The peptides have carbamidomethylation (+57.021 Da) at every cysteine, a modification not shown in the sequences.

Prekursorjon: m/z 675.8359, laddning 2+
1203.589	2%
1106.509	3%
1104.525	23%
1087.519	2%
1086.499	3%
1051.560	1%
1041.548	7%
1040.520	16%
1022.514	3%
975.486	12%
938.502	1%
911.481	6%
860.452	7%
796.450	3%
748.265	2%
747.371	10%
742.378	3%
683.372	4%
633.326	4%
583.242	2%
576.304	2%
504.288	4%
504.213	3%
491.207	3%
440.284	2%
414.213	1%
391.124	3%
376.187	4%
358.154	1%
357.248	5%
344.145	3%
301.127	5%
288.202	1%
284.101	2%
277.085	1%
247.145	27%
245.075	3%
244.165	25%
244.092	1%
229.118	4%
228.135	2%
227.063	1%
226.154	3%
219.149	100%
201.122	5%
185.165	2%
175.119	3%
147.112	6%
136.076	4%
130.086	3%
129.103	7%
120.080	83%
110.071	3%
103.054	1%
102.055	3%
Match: FVEDLNEM[Oxidation]LPK
Estimated confidence: 99%
Modifications: oxidation on M8 | Chemical formula: C60H95N13O20S | Error: +2.6 ppm | Share of listed intensity explained: 88% | Cleavages seen: 10 of 10 | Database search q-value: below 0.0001 | Measured neutral mass: 1349.657 Da
Assigned peaks:
102.06  E immonium
120.08  F immonium
129.10  y1-H2O
130.09  y1-NH3
147.11  y1
201.12  internal VE-CO
219.15  a2
226.15  y2-H2O
228.14  internal LN
229.12  internal VE
244.09  internal NE
244.17  y2
245.08  internal ED
247.15  b2
277.09  internal EM[Oxidation]
344.15  internal VED
357.25  y3
376.19  b3
440.28  y4-CH4SO
491.21  b4
504.21  internal LNEM[Oxidation]
504.29  y4
633.33  y5
683.37  y6-CH4SO
747.37  y6
796.45  y7-CH4SO
860.45  y7
911.48  y8-CH4SO
975.49  y8
1040.52  y9-CH4SO
1086.50  y9-H2O
1104.53  y9
1203.59  y10

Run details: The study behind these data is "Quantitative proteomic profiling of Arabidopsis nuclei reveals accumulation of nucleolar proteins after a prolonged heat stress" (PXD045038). Material from Arabidopsis thaliana was analysed. Sample conditions: strain: Col-0; material: seedling nuclei; time: 15-day-old seedlings; medium: MS medium with 1% sucrose; extract: nuclear protein extract. The proteins underwent trypsin digestion. Instrument for these spectra: Q Exactive Plus.